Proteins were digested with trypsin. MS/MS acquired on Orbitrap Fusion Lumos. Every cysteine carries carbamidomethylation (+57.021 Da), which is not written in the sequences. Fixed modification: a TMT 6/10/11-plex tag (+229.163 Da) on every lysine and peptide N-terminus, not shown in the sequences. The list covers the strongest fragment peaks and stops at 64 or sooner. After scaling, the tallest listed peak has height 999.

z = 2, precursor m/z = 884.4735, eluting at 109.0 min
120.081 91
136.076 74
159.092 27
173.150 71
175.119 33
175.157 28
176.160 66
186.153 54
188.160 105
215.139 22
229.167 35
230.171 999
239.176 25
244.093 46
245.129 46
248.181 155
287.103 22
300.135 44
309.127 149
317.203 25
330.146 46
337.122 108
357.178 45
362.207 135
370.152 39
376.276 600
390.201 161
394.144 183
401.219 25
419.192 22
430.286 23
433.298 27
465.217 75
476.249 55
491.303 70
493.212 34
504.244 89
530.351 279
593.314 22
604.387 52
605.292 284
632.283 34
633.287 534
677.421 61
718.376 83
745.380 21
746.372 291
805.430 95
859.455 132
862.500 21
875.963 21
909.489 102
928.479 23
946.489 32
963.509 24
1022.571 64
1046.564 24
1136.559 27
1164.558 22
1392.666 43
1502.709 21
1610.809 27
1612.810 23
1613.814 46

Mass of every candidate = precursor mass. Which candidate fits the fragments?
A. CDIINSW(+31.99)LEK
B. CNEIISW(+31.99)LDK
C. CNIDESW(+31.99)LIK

The answer is B. Matched b and y ions: 3 for A, 13 for B and 4 for C.

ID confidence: 90%
Peak labels:
mz,ion
159.09,Imm-W
230.17,tag ion
244.09,internal NE
357.18,internal NEI
362.21,a1
376.28,y1
390.20,b1
419.19,internal ISW(+31.99)
476.25,a2
491.30,y2
504.24,b2
604.39,y3
605.29,a3
633.29,b3
718.38,a4
746.37,b4
805.43,y4-NH3
859.46,b5
875.96,prec-NH3++
909.49,y5
928.48,b6-H2O
946.49,b6
1022.57,y6
1136.56,a7
1164.56,b7
1392.67,b9